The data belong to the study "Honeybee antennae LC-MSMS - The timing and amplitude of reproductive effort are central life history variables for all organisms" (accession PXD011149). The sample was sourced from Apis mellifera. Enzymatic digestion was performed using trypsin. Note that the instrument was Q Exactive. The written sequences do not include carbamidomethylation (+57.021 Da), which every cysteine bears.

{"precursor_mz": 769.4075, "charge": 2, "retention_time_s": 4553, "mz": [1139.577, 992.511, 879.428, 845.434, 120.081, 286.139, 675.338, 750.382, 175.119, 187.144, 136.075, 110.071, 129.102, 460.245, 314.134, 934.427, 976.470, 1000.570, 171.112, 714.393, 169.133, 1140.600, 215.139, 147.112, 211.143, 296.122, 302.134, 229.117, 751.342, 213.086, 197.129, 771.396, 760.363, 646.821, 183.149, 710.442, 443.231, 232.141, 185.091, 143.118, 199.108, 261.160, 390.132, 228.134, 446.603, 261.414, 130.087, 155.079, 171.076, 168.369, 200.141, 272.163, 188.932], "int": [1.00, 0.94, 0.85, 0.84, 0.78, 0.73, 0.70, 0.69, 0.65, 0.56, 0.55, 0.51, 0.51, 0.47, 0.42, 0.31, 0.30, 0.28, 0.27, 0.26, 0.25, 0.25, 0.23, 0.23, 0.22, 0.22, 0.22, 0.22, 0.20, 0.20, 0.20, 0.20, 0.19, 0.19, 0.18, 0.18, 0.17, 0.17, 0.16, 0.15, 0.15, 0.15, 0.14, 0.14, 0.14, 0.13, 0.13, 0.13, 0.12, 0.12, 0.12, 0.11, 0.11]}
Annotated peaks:
ion	m/z
y9	1139.577
y8	992.511
y7	879.428
imm F	120.081
b3	286.139
y6	750.382
y1	175.119
imm Y	136.075
b2	229.117
y2	232.141
Top hit: LDGLFLEYNQLGR (99%)
Modified residues: none
Formula: C70H108N18O21
Calculated mass: 1536.7936 Da
Precursor error: +4.4 ppm
Explained intensity: 38%
Cleavages seen: 8 of 12
Protein's organism: Apis mellifera
Order not shown by the fragments: L1-D2, Y8-L11